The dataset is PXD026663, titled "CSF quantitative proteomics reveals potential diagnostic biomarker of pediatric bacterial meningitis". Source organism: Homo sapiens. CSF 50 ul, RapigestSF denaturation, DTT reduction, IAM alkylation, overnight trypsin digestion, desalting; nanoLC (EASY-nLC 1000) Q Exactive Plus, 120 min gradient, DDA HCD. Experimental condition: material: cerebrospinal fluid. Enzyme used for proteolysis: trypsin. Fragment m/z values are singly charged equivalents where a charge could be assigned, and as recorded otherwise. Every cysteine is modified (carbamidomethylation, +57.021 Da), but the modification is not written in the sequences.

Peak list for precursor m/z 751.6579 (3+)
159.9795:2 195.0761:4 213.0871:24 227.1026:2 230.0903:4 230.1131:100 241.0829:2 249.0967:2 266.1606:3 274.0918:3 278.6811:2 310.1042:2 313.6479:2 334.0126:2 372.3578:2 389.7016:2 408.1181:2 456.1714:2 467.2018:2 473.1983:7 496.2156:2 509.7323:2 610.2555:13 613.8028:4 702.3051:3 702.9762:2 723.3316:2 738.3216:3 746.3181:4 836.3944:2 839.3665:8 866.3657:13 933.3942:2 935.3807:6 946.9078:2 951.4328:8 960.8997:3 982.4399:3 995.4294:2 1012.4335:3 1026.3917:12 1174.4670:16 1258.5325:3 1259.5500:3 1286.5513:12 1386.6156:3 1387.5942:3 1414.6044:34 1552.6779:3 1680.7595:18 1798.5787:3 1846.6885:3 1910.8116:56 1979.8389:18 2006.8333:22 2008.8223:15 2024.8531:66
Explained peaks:
- y16, 2024.8531
- y16-H2O, 2006.8333
- b7, 866.3657
- y11, 1387.5942
- y10, 1258.5325
- b8, 995.4294
Leading candidate: LDCSSFRENWDSDYVFGR (prob. 60%)
Precursor neutral mass: 2251.952 Da